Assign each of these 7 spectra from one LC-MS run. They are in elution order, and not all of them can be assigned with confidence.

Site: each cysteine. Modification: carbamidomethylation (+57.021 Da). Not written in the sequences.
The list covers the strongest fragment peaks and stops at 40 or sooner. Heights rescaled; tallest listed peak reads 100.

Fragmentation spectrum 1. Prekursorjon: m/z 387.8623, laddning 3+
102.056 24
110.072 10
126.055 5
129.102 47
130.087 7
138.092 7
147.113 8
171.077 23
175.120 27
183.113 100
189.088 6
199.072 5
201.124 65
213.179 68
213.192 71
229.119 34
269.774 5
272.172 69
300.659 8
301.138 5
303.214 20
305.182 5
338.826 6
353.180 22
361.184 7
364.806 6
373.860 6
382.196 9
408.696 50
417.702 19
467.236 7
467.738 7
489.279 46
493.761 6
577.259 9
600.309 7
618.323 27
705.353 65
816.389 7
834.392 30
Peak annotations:
147.113 y1
303.214 y2
489.279 y4
618.323 y5
705.353 y6
353.180 y6++
834.392 y7
417.702 y7++
467.236 y8++
229.119 b2
129.102 y1-H2O
130.087 y1-NH3
600.309 y5-H2O
300.659 y5-H2O++
816.389 y7-H2O
408.696 y7-H2O++
102.056 a1
201.124 a2
467.738 y8++ M+1
Assignment: EVVESEGERK (near certain, 99%)
Theoretical neutral mass: 1160.5673 Da | Source protein: SWI/SNF complex subunit SMARCC2 (SMARCC2, Q8TAQ2) | Order not fixed by the main ion series: E1-V2, G7-E8

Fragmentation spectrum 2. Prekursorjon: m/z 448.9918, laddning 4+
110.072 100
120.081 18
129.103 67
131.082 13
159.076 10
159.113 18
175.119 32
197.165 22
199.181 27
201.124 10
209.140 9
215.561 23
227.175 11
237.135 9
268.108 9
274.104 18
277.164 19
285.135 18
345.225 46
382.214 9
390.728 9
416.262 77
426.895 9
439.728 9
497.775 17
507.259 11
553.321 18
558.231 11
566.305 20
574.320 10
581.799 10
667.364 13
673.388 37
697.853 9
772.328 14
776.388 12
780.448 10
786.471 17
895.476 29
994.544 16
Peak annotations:
175.119 y1
345.225 y3
416.262 y4
553.321 y5
277.164 y5++
667.364 y6
780.448 y7
390.728 y7++
895.476 y8
994.544 y9
497.775 y9++
566.305 y10++
426.895 y11+++
776.388 y14++
507.259 b9++
382.214 y7-NH3++
439.728 y8-NH3++
131.082 internal SA-CO
159.076 internal SA
201.124 internal IS
209.140 internal HV-CO
237.135 internal HV
274.104 internal SAD
285.135 internal FH
110.072 immonium H
120.081 immonium F
Assignment: KISADFHVDLNHAAVR (near certain, 99%)
Theoretical neutral mass: 1791.9380 Da | Source protein: Dedicator of cytokinesis protein 10 (DOCK10, Q96BY6) | Order not fixed by the main ion series: K1-I2, S3-D5, A14-V15

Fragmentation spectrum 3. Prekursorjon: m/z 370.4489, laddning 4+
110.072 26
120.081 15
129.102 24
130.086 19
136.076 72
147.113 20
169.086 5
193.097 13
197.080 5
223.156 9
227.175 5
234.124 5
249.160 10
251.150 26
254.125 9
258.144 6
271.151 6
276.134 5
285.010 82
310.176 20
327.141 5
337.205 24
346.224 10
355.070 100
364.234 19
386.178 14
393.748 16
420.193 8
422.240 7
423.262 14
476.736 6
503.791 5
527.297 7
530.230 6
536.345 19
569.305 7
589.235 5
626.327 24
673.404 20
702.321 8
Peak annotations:
147.113 y1
310.176 y2
423.262 y3
536.345 y4
673.404 y5
337.205 y5++
393.748 y6++
503.791 y8++
271.151 b2
386.178 b3
530.230 b5
129.102 y1-H2O
130.086 y1-NH3
254.125 b2-NH3
223.156 internal LH-CO
227.175 internal LL
251.150 internal LH
364.234 internal LHL
527.297 internal YLHL
110.072 immonium H
136.076 immonium Y
Assignment: NRDSGYLHLLYK (near certain, 99%)
Theoretical neutral mass: 1477.7678 Da | Source protein: Nuclear pore complex protein Nup214 (NUP214, P35658) | Order not fixed by the main ion series: N1-R2

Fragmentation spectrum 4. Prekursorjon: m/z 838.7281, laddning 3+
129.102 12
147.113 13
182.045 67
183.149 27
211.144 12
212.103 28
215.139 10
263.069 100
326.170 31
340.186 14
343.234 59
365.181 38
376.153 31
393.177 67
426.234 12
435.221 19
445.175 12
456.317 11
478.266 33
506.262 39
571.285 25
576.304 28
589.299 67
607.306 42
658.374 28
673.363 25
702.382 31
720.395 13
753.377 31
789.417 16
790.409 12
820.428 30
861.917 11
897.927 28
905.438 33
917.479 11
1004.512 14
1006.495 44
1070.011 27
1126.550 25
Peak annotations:
147.113 y1
790.409 y7
861.917 y15++
905.438 y16++
1070.011 y19++
1126.550 y20++
263.069 b2
376.153 b3
129.102 y1-H2O
445.175 b4-H2O
Assignment: DM[+15.9949]LSELSTVM[+15.9949]NEQITGRDDLSK (very likely, 90%)
Theoretical neutral mass: 2513.1625 Da | Source protein: Dedicator of cytokinesis protein 10 (DOCK10, Q96BY6) | Order not fixed by the main ion series: D1-M2, S4-L6, T8-T15, G16-S21

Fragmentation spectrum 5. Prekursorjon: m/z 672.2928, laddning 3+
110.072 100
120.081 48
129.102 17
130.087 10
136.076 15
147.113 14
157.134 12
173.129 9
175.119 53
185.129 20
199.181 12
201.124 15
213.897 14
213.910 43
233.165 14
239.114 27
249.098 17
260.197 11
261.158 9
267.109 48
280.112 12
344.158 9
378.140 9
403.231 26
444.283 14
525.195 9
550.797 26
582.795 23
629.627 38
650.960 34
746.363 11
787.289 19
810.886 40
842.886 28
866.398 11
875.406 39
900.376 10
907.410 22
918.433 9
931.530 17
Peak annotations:
175.119 y1
403.231 y3
267.109 b2
525.195 b4
787.289 b6
900.376 b7
249.098 b2-H2O
378.140 b3-H2O
239.114 a2
650.960 precursor-CH4SO+++
110.072 immonium H
120.081 immonium F
Assignment: HEEEFDLFM[+15.9949]RM[+15.9949]DLDR (very likely, 90%)
Theoretical neutral mass: 2013.8561 Da | Source protein: SWI/SNF-related matrix-associated actin-dependent regulator of chromatin subfamily A member 4 (SMARCA4, P51532) | Order not fixed by the main ion series: H1-E2, F5-D6, F8-D12, L13-D14

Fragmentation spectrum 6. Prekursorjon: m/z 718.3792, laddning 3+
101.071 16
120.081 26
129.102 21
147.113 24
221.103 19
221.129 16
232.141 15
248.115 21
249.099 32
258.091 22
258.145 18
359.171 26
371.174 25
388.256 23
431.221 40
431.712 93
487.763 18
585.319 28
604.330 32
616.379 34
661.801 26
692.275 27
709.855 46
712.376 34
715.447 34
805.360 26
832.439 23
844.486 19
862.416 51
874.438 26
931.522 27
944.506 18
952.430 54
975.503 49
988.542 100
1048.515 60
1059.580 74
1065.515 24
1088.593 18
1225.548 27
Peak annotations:
147.113 y1
388.256 y3
604.330 y5
832.439 y7
1048.515 y9
944.506 y16++
129.102 y1-H2O
258.145 y2-NH3
249.099 b2-NH3
862.416 b7-NH3
431.221 b7-H2O++
431.712 b7-NH3++
975.503 b8-NH3
487.763 b8-H2O++
1088.593 b9-NH3
709.855 b12-H2O++
874.438 b15-H2O++
101.071 a1
712.376 precursor-H2O+++
Assignment: QHQTRLDIISEDISELQK (very likely, 90%)
Theoretical neutral mass: 2152.1124 Da | Source protein: Nucleoporin p54 (NUP54, Q7Z3B4) | Order not fixed by the main ion series: Q1-H2, Q3-I9, S10-E11, D12-I13, S14-E15, L16-Q17

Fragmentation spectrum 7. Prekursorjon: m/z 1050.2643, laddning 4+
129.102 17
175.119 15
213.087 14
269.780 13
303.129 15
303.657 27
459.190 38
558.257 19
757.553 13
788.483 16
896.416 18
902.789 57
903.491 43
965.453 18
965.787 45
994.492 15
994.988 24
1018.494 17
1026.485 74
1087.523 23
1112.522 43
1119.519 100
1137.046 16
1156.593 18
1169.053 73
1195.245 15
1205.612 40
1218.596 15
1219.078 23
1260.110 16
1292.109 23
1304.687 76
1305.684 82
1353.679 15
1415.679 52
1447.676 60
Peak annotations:
175.119 y1
1026.485 y18++
1119.519 y20++
1169.053 y21++
1218.596 y22++
1292.109 y23++
1447.676 y26++
965.453 y26+++
903.491 b9
1205.612 b12
1304.687 b13
994.492 y18-CH4SO++
1087.523 y20-CH4SO++
1137.046 y21-CH4SO++
1260.110 y23-CH4SO++
1415.679 b28-H2O++
213.087 internal PD
303.129 internal SSQ
459.190 internal PDVM[+15.9949]
558.257 internal PDVM[+15.9949]V
965.787 y26+++ M+1
994.988 y18-CH4SO++ M+1
1305.684 b13 M+1
Assignment: KSPASTFALSSQVPDVM[+15.9949]VVGEPTLM[+15.9949]GGEFGDEDERLITR (toss-up, 60%)

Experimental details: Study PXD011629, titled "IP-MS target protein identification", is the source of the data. Conditions of this sample: material: SDS-PAGE gel band of immunoprecipitate; treatment: immunoprecipitation with monoclonal antibody; extract: antibody pull-down, in-gel digest. The sample was digested using trypsin. Precursors were fragmented using HCD.